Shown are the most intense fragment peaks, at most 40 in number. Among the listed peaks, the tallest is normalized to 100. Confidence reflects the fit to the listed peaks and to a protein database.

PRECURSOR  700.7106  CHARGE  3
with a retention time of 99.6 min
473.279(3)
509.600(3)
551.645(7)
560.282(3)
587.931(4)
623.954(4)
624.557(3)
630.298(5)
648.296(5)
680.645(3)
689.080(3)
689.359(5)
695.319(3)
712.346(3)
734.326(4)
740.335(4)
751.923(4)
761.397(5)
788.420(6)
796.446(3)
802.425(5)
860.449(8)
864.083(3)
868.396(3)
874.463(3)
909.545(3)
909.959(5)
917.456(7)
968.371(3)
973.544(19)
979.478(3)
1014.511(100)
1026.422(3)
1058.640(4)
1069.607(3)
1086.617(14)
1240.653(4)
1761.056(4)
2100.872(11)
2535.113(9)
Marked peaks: y7 at 802.425; y8 +N(+0.98) at 917.456; y9 +P at 1014.511; b6 at 648.296; b7 +I at 761.397; b8 +V at 860.449; b9 +L at 973.544; b10 +L at 1086.617; b6-H2O at 630.298; b10-NH3 at 1069.607; int M(+15.99)IVL at 473.279
Best match: GKDLSM(+15.99)IVLLPN(+0.98)EIDGLQK
Est. probability: 90%
Next best: none
Monoisotopic mass: 2099.1184 Da
Error: -4.0 ppm
Share of listed intensity explained: 60%
Backbone bonds with an ion: 7 of 18
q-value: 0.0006
Observed mass: 2099.110 Da
Order not fixed by the main ion series: G1-M6, E13-K19

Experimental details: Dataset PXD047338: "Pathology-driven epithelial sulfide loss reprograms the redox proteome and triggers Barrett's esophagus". Organism of origin: Homo sapiens. Recorded for this sample: material: esophageal biopsy. Protease for the digest: trypsin. Mass spectrometer: timsTOF Pro 2.